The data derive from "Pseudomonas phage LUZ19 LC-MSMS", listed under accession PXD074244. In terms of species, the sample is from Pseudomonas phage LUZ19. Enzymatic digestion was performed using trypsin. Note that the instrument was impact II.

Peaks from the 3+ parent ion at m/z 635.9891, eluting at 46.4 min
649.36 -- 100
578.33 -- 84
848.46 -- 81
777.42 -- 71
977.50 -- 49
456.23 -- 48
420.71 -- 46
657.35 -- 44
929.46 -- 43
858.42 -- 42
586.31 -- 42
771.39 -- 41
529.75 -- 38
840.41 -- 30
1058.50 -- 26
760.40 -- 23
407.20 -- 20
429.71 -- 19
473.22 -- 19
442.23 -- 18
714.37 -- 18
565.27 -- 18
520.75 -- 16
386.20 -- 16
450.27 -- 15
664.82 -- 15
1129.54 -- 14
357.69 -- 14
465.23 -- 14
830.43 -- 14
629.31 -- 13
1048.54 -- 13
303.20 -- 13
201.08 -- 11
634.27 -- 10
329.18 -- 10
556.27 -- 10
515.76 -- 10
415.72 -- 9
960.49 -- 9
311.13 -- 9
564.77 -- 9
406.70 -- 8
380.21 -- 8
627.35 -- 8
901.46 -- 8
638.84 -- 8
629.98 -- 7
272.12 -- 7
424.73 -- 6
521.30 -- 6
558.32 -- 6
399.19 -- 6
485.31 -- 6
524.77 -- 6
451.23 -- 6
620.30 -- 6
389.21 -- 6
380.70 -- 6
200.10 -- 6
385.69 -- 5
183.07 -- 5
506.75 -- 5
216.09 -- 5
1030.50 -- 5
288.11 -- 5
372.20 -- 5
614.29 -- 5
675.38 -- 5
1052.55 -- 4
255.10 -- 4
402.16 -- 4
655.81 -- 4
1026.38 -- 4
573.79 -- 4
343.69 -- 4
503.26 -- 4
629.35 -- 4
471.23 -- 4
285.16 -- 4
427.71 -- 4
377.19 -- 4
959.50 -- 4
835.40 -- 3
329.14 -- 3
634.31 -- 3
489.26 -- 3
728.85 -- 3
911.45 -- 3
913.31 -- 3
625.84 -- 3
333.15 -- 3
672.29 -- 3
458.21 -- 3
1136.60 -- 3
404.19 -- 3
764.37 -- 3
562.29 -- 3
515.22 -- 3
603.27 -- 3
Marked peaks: y_3 303.20, y_4 450.27, y_5 521.30, y_6 578.33, y_7 649.36, y_8 777.42, y_8++ 389.21, y_9 848.46, y_9++ 424.73, y_10 977.50, y_10++ 489.26, y_11 1048.54, y_11++ 524.77, b_2 285.16, b_4 473.22, b_5 586.31, b_6 657.35, b_6++ 329.18, b_7 714.37, b_7++ 357.69, b_8 771.39, b_8++ 386.20, b_9 858.42, b_9++ 429.71, b_10 929.46, b_10++ 465.23, b_11 1058.50, b_11++ 529.75, b_12 1129.54, b_12++ 565.27, b_13++ 629.31, b_14++ 664.82, b_16++ 728.85, y_8-NH3 760.40, y_8-NH3++ 380.70, y_10-H2O 959.50, y_10-NH3 960.49, b_8-H2O++ 377.19, b_9-H2O 840.41, b_9-H2O++ 420.71, b_10-H2O 911.45, b_10-H2O++ 456.23, b_11-H2O++ 520.75, b_12-H2O++ 556.27, b_13-H2O++ 620.30, b_14-H2O++ 655.81, a_5 558.32, a_6 629.35, a_9 830.43, a_10 901.46, a_11 1030.50, p-H2O+++ 629.98
Matches:
  RQGMLAGGSAEAQAGAFGVK | 99%
Modifications: none
Calculated mass: 1904.9527 Da
Error: -3.8 ppm
Explained intensity: 81%
Bond coverage: 15 of 19
Source protein: Internal virion protein (gp35, A9J7C2)
Residues: 74-93
Species: Pseudomonas phage
Residues the ladder does not order: R1-Q2, G3-M4, G18-K20